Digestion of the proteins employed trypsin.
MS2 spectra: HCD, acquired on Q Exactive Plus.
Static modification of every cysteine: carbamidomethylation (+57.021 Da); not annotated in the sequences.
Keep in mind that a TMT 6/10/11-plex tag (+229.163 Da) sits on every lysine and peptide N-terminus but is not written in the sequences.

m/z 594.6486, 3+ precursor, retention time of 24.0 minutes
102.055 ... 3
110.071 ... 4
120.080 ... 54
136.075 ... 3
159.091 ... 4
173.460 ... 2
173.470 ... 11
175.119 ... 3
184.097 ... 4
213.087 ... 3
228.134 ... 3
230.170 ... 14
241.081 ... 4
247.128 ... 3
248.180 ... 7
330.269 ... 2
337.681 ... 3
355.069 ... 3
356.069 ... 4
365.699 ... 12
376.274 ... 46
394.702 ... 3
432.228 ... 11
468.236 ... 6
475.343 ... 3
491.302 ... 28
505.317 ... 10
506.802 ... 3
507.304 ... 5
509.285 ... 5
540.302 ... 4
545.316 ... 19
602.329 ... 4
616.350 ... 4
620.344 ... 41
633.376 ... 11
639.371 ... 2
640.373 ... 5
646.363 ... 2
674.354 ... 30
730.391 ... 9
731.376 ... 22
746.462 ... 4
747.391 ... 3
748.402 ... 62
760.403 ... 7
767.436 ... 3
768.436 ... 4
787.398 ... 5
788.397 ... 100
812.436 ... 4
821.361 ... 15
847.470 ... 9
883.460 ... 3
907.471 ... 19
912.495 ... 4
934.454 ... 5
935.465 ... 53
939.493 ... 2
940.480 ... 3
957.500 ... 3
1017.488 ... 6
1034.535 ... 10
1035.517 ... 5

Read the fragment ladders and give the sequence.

For the precursor at m/z 594.6486 in charge state 3+, the neutral mass is 1780.924 Da.

y ladder, read from the C-terminal end, beginning with water plus a proton (19.018):
y1 376.274: +357.256 = K(+229.16)
y2 491.302: +115.028 = D
y3 620.344: +129.042 = E
y4 748.402: +128.058 = Q
y5 847.470: +99.068 = V
MH+ exceeds the last y ion by 934.46, corresponding to an unresolved gap

b ladder from the N-terminus, baseline proton = 1.007:
b2 432.228: +431.221 = a gap that could be A + M, or D + S, after taking off the terminal +229.16
b3 545.316: +113.088 = L/I
b4 674.354: +129.038 = E
b5 788.397: +114.043 = N
b6 935.465: +147.068 = F
b7 1034.535: +99.070 = V

Together the steps give [431.221 Da]LENFVQEDK, with each open stretch written as its mass. L = Leu or Ile.

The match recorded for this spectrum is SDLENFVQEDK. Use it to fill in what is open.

431.221: (+229.16)-SD, 431.222 by calculation
Its calculated mass is 1780.925 Da, and the precursor gives 1780.924.

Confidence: 99%
What each peak is: 376.274 (y1), 491.302 (y2), 620.344 (y3), 748.402 (y4), 847.470 (y5), 432.228 (b2), 545.316 (b3), 674.354 (b4), 788.397 (b5), 935.465 (b6), 1034.535 (b7), 602.329 (y3-18), 730.391 (y4-18), 731.376 (y4-17), 365.699 (y4-18(2+)), 646.363 (a4), 760.403 (a5), 907.471 (a6), 228.134 (internal VQ), 102.055 (imm. E), 120.080 (imm. F), 230.170 (whole tag)